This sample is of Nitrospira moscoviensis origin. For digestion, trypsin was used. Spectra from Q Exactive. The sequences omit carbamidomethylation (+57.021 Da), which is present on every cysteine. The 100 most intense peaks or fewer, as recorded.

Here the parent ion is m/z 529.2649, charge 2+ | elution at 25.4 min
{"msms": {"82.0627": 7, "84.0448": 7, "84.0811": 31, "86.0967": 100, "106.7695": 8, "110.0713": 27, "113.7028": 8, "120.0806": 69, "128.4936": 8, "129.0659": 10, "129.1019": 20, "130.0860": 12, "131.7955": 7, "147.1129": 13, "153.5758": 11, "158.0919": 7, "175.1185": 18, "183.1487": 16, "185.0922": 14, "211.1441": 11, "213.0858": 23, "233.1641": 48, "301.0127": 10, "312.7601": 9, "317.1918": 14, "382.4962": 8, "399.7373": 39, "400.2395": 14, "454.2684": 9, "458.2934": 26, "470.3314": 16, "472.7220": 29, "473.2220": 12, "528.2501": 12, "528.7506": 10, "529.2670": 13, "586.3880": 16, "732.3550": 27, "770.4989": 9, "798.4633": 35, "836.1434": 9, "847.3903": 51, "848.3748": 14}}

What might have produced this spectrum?
LPDGSGVDAAR
Estimated probability: 0.99

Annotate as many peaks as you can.
86.0967 L/I immonium | 847.3903 y9 | 472.7220 y10^2 | 732.3550 y8 | 175.1185 y1 | 183.1487 a2 | 317.1918 y3 | 529.2670 prec^2 | 473.2220 y10^2+i | 211.1441 b2 | 158.0919 y1-NH3

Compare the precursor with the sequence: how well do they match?
Since the calculated m/z is 529.2673, the error works out to -4.5 ppm.